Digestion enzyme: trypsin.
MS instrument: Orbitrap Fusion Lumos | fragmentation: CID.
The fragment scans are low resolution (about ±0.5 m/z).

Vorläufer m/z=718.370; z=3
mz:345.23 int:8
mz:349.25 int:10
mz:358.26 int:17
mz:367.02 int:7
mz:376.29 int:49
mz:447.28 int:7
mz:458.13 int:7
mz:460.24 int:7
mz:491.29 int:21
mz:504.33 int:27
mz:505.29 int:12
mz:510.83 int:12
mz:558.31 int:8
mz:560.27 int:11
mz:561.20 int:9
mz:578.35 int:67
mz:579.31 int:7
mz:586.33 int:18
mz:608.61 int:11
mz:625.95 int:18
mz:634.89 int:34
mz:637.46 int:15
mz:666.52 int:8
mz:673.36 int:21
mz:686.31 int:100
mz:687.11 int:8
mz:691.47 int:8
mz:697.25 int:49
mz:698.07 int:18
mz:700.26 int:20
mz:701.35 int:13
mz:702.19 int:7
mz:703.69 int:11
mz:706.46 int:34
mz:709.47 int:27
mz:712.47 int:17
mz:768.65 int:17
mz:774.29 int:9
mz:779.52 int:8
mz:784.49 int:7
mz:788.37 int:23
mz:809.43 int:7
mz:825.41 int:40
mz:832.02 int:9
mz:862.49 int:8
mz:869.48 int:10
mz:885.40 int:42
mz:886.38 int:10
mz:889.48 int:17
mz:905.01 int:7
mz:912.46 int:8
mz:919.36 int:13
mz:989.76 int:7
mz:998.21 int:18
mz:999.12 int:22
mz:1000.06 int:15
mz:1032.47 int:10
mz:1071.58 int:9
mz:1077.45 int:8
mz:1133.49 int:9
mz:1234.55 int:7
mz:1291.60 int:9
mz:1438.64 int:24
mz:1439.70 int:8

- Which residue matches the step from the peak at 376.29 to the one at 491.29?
  Between the peaks lies a gap of 115.00, matching aspartate (D), for which the residue mass is 115.03.

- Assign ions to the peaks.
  {"b1": 345.23, "y1-H2O or y4²⁺": 358.26, "y1": 376.29, "b2": 458.13, "y6²⁺": 460.24, "y2": 491.29, "y7²⁺": 510.83, "a3 or b8-H2O²⁺": 558.31, "y3": 578.35, "y3 iso1": 579.31, "b3": 586.33, "y9-H2O²⁺": 625.95, "y9²⁺": 634.89, "b10-H2O²⁺": 637.46, "b4": 673.36, "p-H2O³⁺": 712.47, "b12-H2O²⁺": 779.52, "y12²⁺": 784.49, "b12²⁺": 788.37, "b13²⁺": 832.02, "y5": 862.49, "b6": 885.40, "b6 iso1": 886.38, "b14²⁺": 889.48, "y14²⁺": 905.01, "y6": 919.36, "b7": 1032.47, "b8": 1133.49, "b9": 1234.55, "b10": 1291.60, "b11": 1438.64, "b11 iso1": 1439.70}

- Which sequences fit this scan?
  1. (+229.16)-DLQSPDFTTGFHSDK(+229.16) [99%]